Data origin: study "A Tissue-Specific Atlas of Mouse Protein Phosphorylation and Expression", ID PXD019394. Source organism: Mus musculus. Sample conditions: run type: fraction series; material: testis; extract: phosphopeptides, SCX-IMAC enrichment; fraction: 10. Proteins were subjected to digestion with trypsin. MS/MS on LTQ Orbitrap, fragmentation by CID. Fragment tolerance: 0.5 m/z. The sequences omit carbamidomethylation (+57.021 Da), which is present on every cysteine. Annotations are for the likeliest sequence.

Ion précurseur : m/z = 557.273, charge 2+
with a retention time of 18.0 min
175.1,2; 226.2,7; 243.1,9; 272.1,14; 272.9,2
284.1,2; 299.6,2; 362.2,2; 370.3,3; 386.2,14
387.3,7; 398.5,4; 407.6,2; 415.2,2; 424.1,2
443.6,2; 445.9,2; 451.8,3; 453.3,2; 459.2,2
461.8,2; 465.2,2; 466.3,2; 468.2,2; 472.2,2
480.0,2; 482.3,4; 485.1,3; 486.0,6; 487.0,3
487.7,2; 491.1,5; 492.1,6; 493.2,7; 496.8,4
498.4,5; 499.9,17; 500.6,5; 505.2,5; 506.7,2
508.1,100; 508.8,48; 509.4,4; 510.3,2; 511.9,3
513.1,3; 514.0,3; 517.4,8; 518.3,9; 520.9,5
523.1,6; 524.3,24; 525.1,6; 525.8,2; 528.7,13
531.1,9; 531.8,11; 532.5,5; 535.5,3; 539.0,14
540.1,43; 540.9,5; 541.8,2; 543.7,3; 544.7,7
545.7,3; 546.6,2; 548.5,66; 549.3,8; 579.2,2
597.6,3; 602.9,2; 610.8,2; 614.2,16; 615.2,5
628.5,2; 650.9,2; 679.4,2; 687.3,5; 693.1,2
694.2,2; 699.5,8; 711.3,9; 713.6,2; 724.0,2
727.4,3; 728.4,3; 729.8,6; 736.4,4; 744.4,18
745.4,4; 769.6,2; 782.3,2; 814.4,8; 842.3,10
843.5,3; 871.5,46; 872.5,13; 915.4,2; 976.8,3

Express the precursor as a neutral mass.
With 1.00728 as the proton mass, (m/z − 1.00728) × 2 = 1112.531 Da.

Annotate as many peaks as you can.
y3 +PNR: 386.2
y6 +INN: 727.4
y7 +S: 814.4
y8 +G: 871.5
b2 +NQ: 243.1
b2-NH3: 226.2
b7-NH3: 711.3
a3 or y2-NH3: 272.1
y5 or b6: 614.2
precursor-H2O++: 548.5
y8 iso1: 872.5

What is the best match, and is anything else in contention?
NQGSINNPNR
Assignment confidence: 0.98

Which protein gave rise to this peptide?
VCP nuclear cofactor family member 2 (Vcf2, E9PZH0), residues 54 to 63.

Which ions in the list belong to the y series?
y3, y6, y7 and y8.

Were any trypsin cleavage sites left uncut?
It has none.